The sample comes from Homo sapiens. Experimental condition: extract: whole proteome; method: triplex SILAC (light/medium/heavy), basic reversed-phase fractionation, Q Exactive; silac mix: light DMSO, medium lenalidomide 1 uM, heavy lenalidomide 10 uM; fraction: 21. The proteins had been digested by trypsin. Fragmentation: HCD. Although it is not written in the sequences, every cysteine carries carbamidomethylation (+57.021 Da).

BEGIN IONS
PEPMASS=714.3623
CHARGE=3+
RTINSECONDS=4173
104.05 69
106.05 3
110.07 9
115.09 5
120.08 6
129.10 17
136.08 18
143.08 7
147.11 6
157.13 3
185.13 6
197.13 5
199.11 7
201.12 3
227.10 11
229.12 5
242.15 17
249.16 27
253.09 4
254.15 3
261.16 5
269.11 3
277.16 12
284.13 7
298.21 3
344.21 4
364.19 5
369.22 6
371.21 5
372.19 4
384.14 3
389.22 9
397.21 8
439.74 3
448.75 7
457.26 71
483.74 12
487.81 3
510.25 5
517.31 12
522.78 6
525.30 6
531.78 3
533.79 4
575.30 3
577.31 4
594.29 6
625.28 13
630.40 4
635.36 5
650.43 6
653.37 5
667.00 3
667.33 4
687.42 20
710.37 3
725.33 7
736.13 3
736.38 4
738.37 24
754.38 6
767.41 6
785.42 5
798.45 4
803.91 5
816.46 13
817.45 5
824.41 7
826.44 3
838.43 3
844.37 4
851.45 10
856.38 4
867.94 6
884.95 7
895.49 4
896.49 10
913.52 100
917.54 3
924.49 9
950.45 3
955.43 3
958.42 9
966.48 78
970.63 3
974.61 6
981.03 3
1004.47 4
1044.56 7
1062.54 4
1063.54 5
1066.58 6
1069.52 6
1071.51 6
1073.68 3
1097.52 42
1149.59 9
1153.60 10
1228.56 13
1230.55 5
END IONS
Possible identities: {"AAVMHDILDMMPEGIKQNK": 0.99}
Organism: Homo sapiens; Measured neutral mass: 2140.065 Da; Order not fixed by the main ion series: none
Fragment matches: y1 (147.11) | y2 (261.16) | y3 (389.22) | y4 (517.31) | y5 (630.40) | y6 (687.42) | y6++ (344.21) | y7 (816.46) | y8 (913.52) | y8++ (457.26) | y9 (1044.56) | y9++ (522.78) | y15++ (884.95) | y17+++ (667.00) | b2 (143.08) | b3 (242.15) | b5 (510.25) | b6 (625.28) | b7 (738.37) | b8 (851.45) | b9 (966.48) | b9++ (483.74) | b10 (1097.52) | b11 (1228.56) | y1-H2O (129.10) | y3-H2O (371.21) | y3-NH3 (372.19) | y7-H2O (798.45) | y8-NH3 (896.49) | y8-NH3++ (448.75) | a2 (115.09) | a7 (710.37) | PE-CO internal (199.11) | DI-CO internal (201.12) | PE internal (227.10) | DI internal (229.12) | HD internal (253.09) | MH internal (269.11) | PEG internal (284.13) | MHD internal (384.14) | PEGI internal (397.21) | PEGIK internal (525.30) | PEGIKQ internal (653.37) | M immonium (104.05) | H immonium (110.07) | y17+++ isotope (667.33)